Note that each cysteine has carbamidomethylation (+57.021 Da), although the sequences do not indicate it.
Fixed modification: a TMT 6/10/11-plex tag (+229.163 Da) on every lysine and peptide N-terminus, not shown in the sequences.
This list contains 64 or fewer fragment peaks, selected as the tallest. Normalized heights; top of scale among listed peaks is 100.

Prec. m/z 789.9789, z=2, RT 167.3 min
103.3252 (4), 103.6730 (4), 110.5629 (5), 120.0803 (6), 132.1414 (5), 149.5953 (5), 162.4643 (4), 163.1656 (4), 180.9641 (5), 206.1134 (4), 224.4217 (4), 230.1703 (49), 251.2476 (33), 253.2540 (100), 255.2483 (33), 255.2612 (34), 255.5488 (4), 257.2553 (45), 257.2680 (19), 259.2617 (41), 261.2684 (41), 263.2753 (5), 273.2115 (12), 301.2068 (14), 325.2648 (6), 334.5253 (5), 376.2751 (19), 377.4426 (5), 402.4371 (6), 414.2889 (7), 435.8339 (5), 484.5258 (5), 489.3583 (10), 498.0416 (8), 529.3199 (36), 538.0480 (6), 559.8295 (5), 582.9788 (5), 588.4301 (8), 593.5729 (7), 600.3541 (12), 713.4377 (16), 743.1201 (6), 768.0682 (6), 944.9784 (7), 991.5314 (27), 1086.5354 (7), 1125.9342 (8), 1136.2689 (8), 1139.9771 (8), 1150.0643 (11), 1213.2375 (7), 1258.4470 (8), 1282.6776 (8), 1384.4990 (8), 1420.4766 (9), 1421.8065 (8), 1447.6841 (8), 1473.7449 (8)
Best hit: ALDALYDVIK - 0.99
Chemical formula: C68[13C]8H125N13[15N]2O20
Monoisotopic mass: 1577.9434 Da
Matched intensity: 26%
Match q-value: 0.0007
Protein match: Eukaryotic translation initiation factor 3 subunit A (MGAL_10B047468, A0A8B6EYI6)
Residues: 27-36
Ion assignments: 230.1703 is tag ion, 273.2115 is a1+, 301.2068 is b1+, 376.2751 is y1+, 414.2889 is b2+, 489.3583 is y2+, 529.3199 is b3+, 588.4301 is y3+, 600.3541 is b4+, 713.4377 is b5+, 991.5314 is b7+

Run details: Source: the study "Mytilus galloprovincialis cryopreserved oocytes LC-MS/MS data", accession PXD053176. Species of origin: Mytilus galloprovincialis. The sample: material: oocytes; multiplexed conditions: seawater control, DMSO 1.5 M, ethylene glycol 1.5 M, each cryoprotectant with flash freezing or monitored slow freezing; fraction: 4. Cleaved with trypsin. Recorded on LTQ Orbitrap Elite.